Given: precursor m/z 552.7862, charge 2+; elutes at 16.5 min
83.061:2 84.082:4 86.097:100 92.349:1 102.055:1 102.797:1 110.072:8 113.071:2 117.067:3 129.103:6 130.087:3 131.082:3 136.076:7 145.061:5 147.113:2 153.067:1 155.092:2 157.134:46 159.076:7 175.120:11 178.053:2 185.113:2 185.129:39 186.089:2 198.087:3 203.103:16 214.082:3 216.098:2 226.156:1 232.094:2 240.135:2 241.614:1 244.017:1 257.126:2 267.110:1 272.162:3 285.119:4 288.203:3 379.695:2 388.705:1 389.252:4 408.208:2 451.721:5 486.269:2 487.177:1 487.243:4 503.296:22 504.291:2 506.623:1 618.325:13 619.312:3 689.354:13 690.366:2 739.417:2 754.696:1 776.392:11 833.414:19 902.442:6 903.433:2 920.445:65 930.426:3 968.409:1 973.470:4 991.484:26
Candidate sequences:
1) IASGSADNTIR	0.99
Mods: none | Elemental formula: C44H77N15O18 | Theoretical neutral mass: 1103.5571 Da | Explained intensity: 81% | Cleavages seen: 10 of 10 | Source protein: Eukaryotic translation initiation factor 3 subunit I (TIF34, A0A2H3FFC3) | Taxon: Gibberella zeae | Precursor neutral mass: 1103.558 Da | Specificity: one end was not made by the enzyme
Annotation: 86.10 is immonium L/I; 920.45 is y9; 157.13 is a2; 185.13 is b2; 991.48 is y10; 503.30 is y4; 833.41 is y8; 689.35 is y6; 618.33 is y5; 175.12 is y1; 776.39 is y7; 159.08 is internal AS; 902.44 is y9-H2O; 145.06 is internal SG; 451.72 is y9-H2O++; 389.25 is y3; 973.47 is y10-H2O; 198.09 is internal NT-H2O; 214.08 is internal SGS-H2O; 131.08 is internal AS-CO; 272.16 is b3; 117.07 is internal SG-CO; 288.20 is y2; 408.21 is y8-H2O++; 232.09 is internal SGS; 216.10 is internal NT; 379.70 is y7-H2O++; 486.27 is y4-NH3

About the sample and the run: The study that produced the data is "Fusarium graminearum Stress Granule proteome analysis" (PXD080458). This one is from Fusarium graminearum. Conditions of this sample: extract: stress granule-enriched fraction. Digestion of the proteins employed trypsin. The experiment used Q Exactive as its mass spectrometer.